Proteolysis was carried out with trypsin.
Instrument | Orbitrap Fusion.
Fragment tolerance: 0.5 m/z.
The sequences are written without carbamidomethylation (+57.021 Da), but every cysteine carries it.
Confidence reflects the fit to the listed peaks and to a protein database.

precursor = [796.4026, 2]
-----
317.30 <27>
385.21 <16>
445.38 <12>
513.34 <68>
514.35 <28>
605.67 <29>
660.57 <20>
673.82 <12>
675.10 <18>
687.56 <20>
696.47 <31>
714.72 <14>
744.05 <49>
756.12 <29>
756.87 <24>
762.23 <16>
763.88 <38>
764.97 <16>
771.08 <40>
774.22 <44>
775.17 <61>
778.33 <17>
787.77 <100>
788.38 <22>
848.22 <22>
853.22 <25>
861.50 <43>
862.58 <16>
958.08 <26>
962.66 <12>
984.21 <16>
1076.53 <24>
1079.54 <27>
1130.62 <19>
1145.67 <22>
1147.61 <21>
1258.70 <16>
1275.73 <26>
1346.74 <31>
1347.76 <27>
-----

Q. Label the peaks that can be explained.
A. y3 = 317.30 | b4 = 445.38 | y5 = 513.34 | y5 iso1 = 514.35 | y6 = 660.57 | y13-18(2+) = 687.56 | y13(2+) = 696.47 | prec-18(2+) = 787.77 | y8 = 861.50 | y8 iso1 = 862.58 | y9 = 962.66 | y10 = 1076.53 | b10 = 1079.54 | y11-17 = 1130.62 | y11 = 1147.61 | b12-17 = 1258.70 | b12 = 1275.73 | b13 = 1346.74 | b13 iso1 = 1347.76

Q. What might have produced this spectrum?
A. TVMIANTSNM(ox)PVAAR, firm, 99%

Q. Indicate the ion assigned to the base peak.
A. The ion observed at m/z 787.77 is prec-18(2+). It represents the whole peptide after loss of water.

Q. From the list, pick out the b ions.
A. b4, b10, b12 and b13.

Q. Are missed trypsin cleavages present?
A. No site was missed.